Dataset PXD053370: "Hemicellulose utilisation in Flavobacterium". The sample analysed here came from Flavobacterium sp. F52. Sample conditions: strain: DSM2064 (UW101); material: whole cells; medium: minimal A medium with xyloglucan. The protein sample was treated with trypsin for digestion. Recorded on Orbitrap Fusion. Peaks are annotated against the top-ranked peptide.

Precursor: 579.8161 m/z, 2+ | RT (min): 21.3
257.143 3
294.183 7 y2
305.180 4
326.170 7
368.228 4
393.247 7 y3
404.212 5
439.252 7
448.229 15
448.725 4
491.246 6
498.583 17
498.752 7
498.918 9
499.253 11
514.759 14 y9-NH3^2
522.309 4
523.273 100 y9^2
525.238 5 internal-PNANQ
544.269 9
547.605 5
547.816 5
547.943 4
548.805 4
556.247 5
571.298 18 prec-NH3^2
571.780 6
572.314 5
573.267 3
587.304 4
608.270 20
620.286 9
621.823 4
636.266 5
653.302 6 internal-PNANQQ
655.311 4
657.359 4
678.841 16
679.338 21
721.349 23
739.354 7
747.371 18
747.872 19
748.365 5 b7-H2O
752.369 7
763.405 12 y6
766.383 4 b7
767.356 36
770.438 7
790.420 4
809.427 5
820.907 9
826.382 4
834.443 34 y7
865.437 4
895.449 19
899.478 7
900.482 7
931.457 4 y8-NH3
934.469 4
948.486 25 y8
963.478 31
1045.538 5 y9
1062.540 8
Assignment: LPNANQQVFK 0.99
Calculated monoisotopic mass: 1157.6193 Da
Error: -1.4 ppm
Cleavages seen: 6 of 9
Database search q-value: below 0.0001
Order not fixed by the main ion series: N5-Q7, F9-K10